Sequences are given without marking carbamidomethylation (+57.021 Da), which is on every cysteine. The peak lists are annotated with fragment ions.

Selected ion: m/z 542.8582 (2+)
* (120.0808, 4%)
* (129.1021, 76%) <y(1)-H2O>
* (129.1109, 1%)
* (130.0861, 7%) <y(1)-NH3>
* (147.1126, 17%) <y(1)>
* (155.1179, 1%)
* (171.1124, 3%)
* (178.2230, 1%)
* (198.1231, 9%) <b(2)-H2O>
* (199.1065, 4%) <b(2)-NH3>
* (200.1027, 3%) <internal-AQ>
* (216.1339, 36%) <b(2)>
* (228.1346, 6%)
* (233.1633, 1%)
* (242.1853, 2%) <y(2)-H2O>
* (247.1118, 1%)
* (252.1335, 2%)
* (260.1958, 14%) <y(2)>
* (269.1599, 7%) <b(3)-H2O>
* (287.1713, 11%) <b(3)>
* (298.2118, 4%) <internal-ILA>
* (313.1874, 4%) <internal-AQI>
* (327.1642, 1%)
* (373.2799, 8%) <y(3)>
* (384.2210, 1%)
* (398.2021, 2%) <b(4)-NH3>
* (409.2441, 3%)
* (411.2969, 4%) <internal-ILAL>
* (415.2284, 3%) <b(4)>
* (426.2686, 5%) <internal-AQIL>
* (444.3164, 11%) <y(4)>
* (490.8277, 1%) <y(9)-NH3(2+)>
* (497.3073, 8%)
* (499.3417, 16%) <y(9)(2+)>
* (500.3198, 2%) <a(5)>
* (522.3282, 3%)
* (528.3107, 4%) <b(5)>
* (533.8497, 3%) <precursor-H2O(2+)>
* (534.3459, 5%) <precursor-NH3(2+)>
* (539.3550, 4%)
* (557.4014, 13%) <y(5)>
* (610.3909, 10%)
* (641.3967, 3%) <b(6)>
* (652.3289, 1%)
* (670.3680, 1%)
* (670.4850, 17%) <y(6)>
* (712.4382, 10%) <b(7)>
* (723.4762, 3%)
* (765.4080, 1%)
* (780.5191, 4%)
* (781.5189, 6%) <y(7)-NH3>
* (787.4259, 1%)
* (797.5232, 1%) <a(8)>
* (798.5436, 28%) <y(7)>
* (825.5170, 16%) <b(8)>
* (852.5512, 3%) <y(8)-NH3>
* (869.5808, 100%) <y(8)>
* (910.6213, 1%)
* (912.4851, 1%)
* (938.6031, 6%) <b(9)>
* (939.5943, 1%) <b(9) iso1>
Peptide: SKAQILALLK
Confidence in the match: confident
Monoisotopic mass: 1083.7016 Da
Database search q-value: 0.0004
Observed mass: 1083.702 Da
Stretches of unproven order: none

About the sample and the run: Recorded for this sample: run type: standard; material: synthetic tryptic peptide pool. Acquired on Orbitrap Fusion ETD with HCD. Origin: chemical peptide synthesis.